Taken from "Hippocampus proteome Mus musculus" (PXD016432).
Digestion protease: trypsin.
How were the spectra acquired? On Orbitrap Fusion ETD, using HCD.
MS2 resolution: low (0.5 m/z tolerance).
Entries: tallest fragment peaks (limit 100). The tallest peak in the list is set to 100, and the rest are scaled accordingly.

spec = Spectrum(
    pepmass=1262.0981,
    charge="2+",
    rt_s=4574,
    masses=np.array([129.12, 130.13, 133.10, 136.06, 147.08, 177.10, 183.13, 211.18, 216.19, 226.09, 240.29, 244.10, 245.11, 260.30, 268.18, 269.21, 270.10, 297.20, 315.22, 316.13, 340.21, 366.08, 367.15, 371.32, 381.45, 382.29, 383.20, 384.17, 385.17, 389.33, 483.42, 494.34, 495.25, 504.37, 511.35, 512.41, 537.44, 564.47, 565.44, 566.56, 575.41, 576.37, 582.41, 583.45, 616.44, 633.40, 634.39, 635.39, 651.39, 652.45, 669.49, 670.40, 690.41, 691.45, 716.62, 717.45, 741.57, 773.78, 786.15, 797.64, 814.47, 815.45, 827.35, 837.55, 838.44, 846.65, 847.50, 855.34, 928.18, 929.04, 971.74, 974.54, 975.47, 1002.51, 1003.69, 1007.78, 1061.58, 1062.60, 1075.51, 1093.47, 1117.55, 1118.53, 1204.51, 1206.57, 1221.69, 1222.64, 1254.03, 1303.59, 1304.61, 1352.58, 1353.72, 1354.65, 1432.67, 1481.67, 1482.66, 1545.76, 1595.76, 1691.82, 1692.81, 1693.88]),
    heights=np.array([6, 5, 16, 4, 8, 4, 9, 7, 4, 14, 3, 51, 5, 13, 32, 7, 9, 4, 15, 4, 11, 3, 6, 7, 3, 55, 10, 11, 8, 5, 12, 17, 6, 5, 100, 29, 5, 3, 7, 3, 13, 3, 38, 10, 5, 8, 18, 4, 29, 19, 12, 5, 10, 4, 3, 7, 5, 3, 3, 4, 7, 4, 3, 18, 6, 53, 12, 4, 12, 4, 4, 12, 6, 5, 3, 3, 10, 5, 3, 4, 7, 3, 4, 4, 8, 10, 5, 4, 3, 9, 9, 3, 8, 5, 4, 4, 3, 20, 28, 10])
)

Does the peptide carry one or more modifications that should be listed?
Yep: myristoylation on the N-terminus and carbamidomethylation on C11.

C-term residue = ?
That is lysine (K).

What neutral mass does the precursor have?
Computed: 2522.182 Da. Method: (m/z − 1.00728) × 2.

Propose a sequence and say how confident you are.
(myr)-GNEASYPLEMC(cam)SHFDADEIK (very likely, 90%)

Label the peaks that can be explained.
y1 147.08, y2 260.30, y3 389.33, y4 504.37, y5 575.41, y6 690.41, y7 837.55, y8 974.54, y9 1061.58, y10 1221.69, y11 1352.58, y12 1481.67, y12++ 741.57, y14 1691.82, y14++ 846.65, y15++ 928.18, b1 268.18, b2 382.29, b3 511.35, b4 582.41, b5 669.49, y1-H2O 129.12, y3-H2O 371.32, y10-NH3 1204.51, b3-NH3 494.34, b4-H2O 564.47, b4-NH3 565.44, b5-H2O 651.39, b6-H2O 814.47, a1 240.29, a3 483.42, immonium Y 136.06, b2 13C 383.20, b3-NH3 13C 495.25, b3 13C 512.41, b4-NH3 13C 566.56, y5 13C 576.37, b4 13C 583.45, b5 13C 670.40, y6 13C 691.45, y7 13C 838.44, y8 13C 975.47, y9 13C 1062.60, y11 13C 1353.72, y12 13C 1482.66

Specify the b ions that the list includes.
b1, b2, b3, b4 and b5.

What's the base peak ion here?
The signal at m/z 511.35 is annotated b3: the first 3 residues (GNE), charge 1+.

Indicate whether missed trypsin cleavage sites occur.
Missed sites: 0.

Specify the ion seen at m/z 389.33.
The signal at m/z 389.33 corresponds to y3, namely the last 3 residues (EIK), charge 1+.